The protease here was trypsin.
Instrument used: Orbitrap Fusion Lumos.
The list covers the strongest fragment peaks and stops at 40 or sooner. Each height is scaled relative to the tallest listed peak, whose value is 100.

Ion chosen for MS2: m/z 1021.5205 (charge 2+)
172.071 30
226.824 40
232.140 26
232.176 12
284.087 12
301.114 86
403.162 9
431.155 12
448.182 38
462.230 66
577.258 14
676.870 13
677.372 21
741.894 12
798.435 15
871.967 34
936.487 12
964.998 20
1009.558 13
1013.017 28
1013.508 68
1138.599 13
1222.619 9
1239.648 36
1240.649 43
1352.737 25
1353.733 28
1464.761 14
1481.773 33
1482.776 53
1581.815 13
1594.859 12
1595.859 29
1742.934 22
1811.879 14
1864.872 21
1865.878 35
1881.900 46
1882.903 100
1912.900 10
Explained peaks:
232.140 y2 +GR
462.230 y4 +TE
577.258 y5 +D
1009.558 y6 +K(tmtpro)
1138.599 y7 +E
1239.648 y8 +T
1352.737 y9 +I
676.870 y9²⁺
1481.773 y10 +E
1594.859 y11 +I
172.071 b2 +NG
301.114 b3 +E
448.182 b4 +F
1222.619 y8-NH3
284.087 b3-NH3
431.155 b4-NH3
677.372 y9²⁺ isotope
1240.649 y8 isotope
1353.733 y9 isotope
1482.776 y10 isotope
Potential peptides:
- NGEFIEITEK(tmtpro)DTEGR, firm
Calculated monoisotopic mass: 2041.0289 Da; Bond coverage: 11 of 14; Neutral mass: 2041.026 Da